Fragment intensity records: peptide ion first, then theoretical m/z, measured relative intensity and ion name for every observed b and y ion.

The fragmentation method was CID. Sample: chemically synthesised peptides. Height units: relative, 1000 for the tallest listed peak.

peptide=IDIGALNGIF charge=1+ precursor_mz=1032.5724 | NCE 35
ion at 470.261, 70 <b5+>; ion at 563.319, 40 <y5+>; ion at 583.345, 100 <b6+>; ion at 634.356, 20 <y6+>; ion at 691.377, 70 <y7+>; ion at 697.388, 120 <b7+>; ion at 754.409, 330 <b8+>; ion at 804.461, 120 <y8+>;
ion at 867.493, 1000 <b9+>

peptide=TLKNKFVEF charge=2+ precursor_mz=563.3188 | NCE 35
ion at 166.086, 50 <y1+>; ion at 215.139, 150 <b2+>; ion at 229.142, 80 <b4++>; ion at 295.129, 100 <y2+>; ion at 343.234, 30 <b3+>; ion at 394.197, 70 <y3+>; ion at 416.258, 50 <b7++>; ion at 456.253, 1000 <y7++>;
ion at 457.277, 150 <b4+>; ion at 480.779, 880 <b8++>; ion at 512.795, 90 <y8++>; ion at 541.266, 340 <y4+>; ion at 585.372, 90 <b5+>; ion at 669.361, 70 <y5+>; ion at 732.440, 110 <b6+>; ion at 783.404, 450 <y6+>;
ion at 831.509, 590 <b7+>; ion at 911.499, 460 <y7+>; ion at 960.551, 100 <b8+>

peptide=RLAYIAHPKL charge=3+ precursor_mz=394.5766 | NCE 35
ion at 132.102, 50 <y1+>; ion at 135.600, 90 <b2++>; ion at 171.118, 10 <b3++>; ion at 247.658, 130 <y4++>; ion at 252.650, 10 <b4++>; ion at 260.197, 50 <y2+>; ion at 270.192, 20 <b2+>; ion at 283.176, 120 <y5++>;
ion at 309.192, 40 <b5++>; ion at 339.719, 80 <y6++>; ion at 341.230, 210 <b3+>; ion at 344.711, 50 <b6++>; ion at 357.250, 1000 <y3+>; ion at 413.240, 240 <b7++>; ion at 421.250, 10 <y7++>; ion at 456.769, 10 <y8++>;
ion at 461.767, 30 <b8++>; ion at 494.309, 180 <y4+>; ion at 504.293, 690 <b4+>; ion at 513.311, 50 <y9++>; ion at 525.814, 410 <b9++>; ion at 565.346, 360 <y5+>; ion at 617.377, 300 <b5+>; ion at 678.430, 50 <y6+>;
ion at 688.414, 330 <b6+>; ion at 825.473, 100 <b7+>

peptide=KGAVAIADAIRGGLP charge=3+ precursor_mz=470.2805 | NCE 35
ion at 229.155, 10 <y2+>; ion at 343.198, 10 <y4+>; ion at 399.229, 30 <b9++>; ion at 455.771, 10 <b10++>; ion at 499.299, 20 <y5+>; ion at 533.822, 30 <b11++>; ion at 540.350, 10 <b6+>; ion at 590.844, 60 <b13++>;
ion at 612.383, 20 <y6+>; ion at 647.385, 1000 <b14++>